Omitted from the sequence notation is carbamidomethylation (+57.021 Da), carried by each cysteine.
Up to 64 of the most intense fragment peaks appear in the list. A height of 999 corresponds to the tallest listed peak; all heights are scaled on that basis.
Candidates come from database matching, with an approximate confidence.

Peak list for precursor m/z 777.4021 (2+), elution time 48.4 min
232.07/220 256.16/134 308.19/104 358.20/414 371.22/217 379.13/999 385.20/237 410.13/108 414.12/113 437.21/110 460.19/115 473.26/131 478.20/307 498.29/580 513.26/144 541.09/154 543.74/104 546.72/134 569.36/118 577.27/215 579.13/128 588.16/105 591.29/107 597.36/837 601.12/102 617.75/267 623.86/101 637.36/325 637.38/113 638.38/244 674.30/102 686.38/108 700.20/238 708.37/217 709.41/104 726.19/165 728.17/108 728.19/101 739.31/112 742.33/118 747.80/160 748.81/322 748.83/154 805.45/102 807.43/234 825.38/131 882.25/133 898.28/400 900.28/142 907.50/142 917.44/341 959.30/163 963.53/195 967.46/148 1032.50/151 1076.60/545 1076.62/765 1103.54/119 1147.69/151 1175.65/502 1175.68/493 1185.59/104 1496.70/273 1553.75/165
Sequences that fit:
1) VVGLPGNPASALVCAE (probable, 85%)
Modifications: only the fixed ones | Molecular formula: C67H112N18O22S | Monoisotopic mass: 1552.7919 Da | Error: -1.5 ppm | Share of listed intensity explained: 28% | Bonds covered: 5 of 15 | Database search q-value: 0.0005 | Protein: Molybdopterin molybdenumtransferase (CCNA_03315, A0A0H3CCZ0) | Location: 297-312 | Observed mass: 1552.790 Da | Peptide ends: one end was not made by the enzyme | Order taken from the database: V1-N7, P8-A9, S10-A11, C14-E16
Annotated peaks: y3 (379.13) | internal-PGNPA (437.21) | y4-H2O (460.19) | y4 (478.20) | y5 (591.29) | b7 (637.36) | b9 (805.45) | y9 (917.44) | b11 (963.53) | b12 (1076.62) | a13 (1147.69) | b13 (1175.68)

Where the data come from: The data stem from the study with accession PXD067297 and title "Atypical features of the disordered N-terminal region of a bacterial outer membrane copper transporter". Biological source: Caulobacter vibrioides NA1000. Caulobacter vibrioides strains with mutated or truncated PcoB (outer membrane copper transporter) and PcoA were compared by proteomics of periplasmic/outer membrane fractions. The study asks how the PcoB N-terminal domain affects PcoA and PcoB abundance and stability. Sample details: strain: NA1000; medium: PYE. The protease here was trypsin. The mass spectrometer was timsTOF Pro.